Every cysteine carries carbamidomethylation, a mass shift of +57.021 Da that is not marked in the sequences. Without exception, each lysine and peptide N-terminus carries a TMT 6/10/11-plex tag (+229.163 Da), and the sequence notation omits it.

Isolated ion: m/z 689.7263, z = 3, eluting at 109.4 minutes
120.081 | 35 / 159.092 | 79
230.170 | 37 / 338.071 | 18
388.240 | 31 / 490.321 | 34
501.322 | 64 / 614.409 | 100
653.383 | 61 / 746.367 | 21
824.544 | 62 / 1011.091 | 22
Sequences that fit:
1) GTLLPLWEFQYNK (confidence 0.99)
Molecular formula: C94[13C]8H153N19[15N]2O24; Calculated mass: 2066.1606 Da; Protein: Dynein axonemal intermediate chain 1 isoform X1 (dnai1.1, A0AC58IAM6); Protein's organism: Danio rerio; Order not fixed by the main ion series: G1-T2, P5-L6, W7-Q10, N12-K13
Fragment matches: 490.321 -> y(2), 653.383 -> y(3), 388.240 -> b(2), 501.322 -> b(3), 614.409 -> b(4), 824.544 -> b(6), 120.081 -> F immonium, 159.092 -> W immonium, 230.170 -> cleaved tag

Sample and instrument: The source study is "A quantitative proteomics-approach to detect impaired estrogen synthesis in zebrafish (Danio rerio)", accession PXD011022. Origin (species): Danio rerio. Proteolysis was carried out with trypsin. Tandem mass spectra were obtained on Q Exactive.